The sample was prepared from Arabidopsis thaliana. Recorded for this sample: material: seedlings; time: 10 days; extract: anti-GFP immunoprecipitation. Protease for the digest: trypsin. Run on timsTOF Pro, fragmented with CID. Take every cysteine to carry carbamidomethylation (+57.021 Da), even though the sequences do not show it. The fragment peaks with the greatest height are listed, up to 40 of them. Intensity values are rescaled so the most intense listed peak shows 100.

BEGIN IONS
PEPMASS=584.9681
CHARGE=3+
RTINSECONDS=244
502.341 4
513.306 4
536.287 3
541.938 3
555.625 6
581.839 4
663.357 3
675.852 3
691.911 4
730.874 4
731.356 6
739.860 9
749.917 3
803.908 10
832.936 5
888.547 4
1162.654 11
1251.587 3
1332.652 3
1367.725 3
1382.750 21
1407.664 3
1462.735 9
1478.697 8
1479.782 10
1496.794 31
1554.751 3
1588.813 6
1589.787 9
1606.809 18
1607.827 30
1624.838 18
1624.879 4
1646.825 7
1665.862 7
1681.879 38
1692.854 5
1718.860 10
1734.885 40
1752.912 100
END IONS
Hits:
1) AGQNGYHHRTELNKK - 0.99
Explained intensity: 73%
Backbone bonds with an ion: 10 of 14
Stretches of unproven order: G5-Y6, R9-E11, L12-N13
Annotated peaks:
1752.912  prec
1681.879  y14
1496.794  y12
1607.827  y13-NH3
1382.750  y11
1624.838  y13
1606.809  b14
1162.654  y9
1479.782  y12-NH3
803.908  b14^2
1589.787  b14-NH3
739.860  b13^2
1478.697  b13
1588.813  b14-H2O
832.936  y14-NH3^2
513.306  y8^2
581.839  y9^2
888.547  y7
502.341  y4
1251.587  b11